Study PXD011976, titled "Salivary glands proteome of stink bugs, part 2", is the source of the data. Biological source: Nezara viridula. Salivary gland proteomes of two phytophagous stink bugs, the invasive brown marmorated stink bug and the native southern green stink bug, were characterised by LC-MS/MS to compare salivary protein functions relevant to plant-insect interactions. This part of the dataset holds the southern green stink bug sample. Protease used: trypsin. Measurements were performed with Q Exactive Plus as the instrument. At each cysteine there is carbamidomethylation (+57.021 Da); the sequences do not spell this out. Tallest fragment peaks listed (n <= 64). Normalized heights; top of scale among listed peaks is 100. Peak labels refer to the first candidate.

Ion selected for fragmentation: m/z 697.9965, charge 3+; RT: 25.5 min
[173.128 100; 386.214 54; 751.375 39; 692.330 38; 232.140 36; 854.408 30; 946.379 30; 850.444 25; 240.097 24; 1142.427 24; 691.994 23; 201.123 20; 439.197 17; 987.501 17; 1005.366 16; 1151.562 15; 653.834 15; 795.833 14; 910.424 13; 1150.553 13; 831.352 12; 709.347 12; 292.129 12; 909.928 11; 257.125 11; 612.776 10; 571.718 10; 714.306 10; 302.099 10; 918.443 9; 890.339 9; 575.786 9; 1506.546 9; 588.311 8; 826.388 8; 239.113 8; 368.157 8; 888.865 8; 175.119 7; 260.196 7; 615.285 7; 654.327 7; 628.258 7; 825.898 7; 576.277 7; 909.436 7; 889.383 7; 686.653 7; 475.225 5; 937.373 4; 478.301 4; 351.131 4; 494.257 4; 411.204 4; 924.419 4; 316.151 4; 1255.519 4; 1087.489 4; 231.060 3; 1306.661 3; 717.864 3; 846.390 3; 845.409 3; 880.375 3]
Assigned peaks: y1 (175.119), y2 (232.140), b2-H2O (239.113), b2-NH3 (240.097), b2 (257.125), b3-NH3 (368.157), y4 (475.225), y8^2 (494.257), y9^2 (575.786), y5 (588.311), b11-H2O^2 (612.776), y11^2 (653.834), precursor-H2O^3 (691.994), precursor-NH3^3 (692.330), y12-NH3^2 (709.347), y12^2 (717.864), y6 (751.375), y14^2 (825.898), y15-H2O^2 (845.409), y7 (850.444), y15^2 (854.408), y16-H2O^2 (909.436), y16-NH3^2 (909.928), y16-NH3^2 M+1 (910.424), y16^2 (918.443), b9-H2O (924.419), y8 (987.501), b10-H2O (1087.489), y9 (1150.553), y9 M+1 (1151.562), y11 (1306.661)
Candidate sequences:
- QQQGSEQGVYHVYLQDGR - confident
Formula: C89H134N28O31
Monoisotopic mass: 2090.9770 Da
Error: -4.4 ppm
Intensity explained: 49%
Bonds covered: 13 of 17
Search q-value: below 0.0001
Residues the ladder does not order: S5-E6, G8-V9, Q15-D16
Probable second peptide in the scan: SIDDAYTALHDCDNDPNR (3+, m/z 697.96): b2 (201.123), b3 (316.151), y3 (386.214), y5 (615.285), y7 (890.339), y8 (1005.366), y9 (1142.427), y10 (1255.519)